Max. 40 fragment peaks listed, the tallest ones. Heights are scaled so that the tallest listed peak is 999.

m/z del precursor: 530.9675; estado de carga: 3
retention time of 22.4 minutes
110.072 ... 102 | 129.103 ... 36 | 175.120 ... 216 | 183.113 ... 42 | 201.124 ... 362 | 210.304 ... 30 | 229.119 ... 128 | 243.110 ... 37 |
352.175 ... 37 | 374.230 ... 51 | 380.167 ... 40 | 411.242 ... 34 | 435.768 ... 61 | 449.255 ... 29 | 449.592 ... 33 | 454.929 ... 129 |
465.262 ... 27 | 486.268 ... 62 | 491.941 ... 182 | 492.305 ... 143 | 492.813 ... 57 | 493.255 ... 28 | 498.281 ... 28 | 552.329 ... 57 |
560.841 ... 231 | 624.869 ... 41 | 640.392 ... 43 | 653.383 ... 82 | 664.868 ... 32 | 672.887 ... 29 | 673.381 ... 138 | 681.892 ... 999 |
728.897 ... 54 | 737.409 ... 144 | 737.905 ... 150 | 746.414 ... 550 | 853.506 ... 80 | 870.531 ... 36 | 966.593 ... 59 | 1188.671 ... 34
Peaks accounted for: 110.072 (imm. H) | 175.120 (y1) | 201.124 (a2) | 229.119 (b2) | 243.110 (internal-GGQ) | 380.167 (internal-GGQH) | 435.768 (y7^2) | 454.929 (y12^3) | 493.255 (internal-QHLN) | 552.329 (y9-NH3^2) | 560.841 (y9^2) | 624.869 (y10^2) | 640.392 (y5-NH3) | 653.383 (y11^2) | 673.381 (y12-NH3^2) | 681.892 (y12^2) | 737.409 (y13-H2O^2) | 737.905 (y13-NH3^2) | 746.414 (y13^2) | 853.506 (y7-NH3) | 870.531 (y7) | 966.593 (y8-NH3)
Top hit: VEGGQHLNVNVLRR
How sure: 99%
Alternatives: none in contention
Mods: none
Theoretical neutral mass: 1589.8750 Da
Explained intensity: 80%
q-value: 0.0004

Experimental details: Digestion was done with trypsin. Instrument: Q Exactive HF (fragmentation by HCD).